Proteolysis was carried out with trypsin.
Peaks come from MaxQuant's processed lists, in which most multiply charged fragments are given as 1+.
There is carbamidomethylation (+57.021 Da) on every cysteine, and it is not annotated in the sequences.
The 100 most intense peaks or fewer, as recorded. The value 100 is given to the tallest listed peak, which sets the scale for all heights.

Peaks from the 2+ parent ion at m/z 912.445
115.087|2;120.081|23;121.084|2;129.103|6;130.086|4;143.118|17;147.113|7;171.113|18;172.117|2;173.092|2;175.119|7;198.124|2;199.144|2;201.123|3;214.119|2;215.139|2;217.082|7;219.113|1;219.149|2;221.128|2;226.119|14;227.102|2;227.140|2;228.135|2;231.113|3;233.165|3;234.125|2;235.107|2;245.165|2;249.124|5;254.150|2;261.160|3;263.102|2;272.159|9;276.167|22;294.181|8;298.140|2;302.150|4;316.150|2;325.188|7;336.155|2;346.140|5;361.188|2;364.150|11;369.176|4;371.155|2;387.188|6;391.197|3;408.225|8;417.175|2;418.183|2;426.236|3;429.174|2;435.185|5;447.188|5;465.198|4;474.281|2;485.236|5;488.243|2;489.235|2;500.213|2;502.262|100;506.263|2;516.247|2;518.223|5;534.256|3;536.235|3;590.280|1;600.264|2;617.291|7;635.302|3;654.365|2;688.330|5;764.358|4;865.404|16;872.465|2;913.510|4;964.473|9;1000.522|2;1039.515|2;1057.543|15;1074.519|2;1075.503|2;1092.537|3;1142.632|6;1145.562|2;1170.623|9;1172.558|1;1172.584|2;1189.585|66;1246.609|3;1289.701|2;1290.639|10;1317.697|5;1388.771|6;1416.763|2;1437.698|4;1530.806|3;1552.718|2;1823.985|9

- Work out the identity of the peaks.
  y1: 175.119
y2: 276.167
y4: 502.262
y5: 617.291
y6: 764.358
y7: 865.404
y8: 964.473
y9: 1092.537
y10: 1189.585
y11: 1290.639
y12: 1437.698
y13: 1552.718
b2: 171.113
b3: 272.159
b4: 387.188
b5: 534.256
b6: 635.302
y4-17: 485.236
y5-17: 600.264
y9-18: 1074.519
y9-17: 1075.503
y10-17: 1172.558
b3-18: 254.150
b4-18: 369.176
b5-18: 516.247
a2: 143.118
a5: 506.263
internal PQ-28: 198.124
internal VT: 201.123
internal TD: 217.082
internal FT-28: 221.128
internal PQ: 226.119
internal PE: 227.102
internal QV: 228.135
internal FT-18: 231.113
internal DF-28: 235.107
internal FT: 249.124
internal DF: 263.102
internal VTD-18: 298.140
internal VTD: 316.150
internal PQV: 325.188
internal TDF-18: 346.140
internal TDF: 364.150
internal TPQV: 426.236
internal TDFT: 465.198
internal PQVTFD: 688.330
immonium F: 120.081
immonium F iso1: 121.084
b2 iso1: 172.117

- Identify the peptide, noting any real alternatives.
  AVTDFTPQVTFDPETR, 0.99

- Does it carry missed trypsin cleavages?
  Missed sites: 0.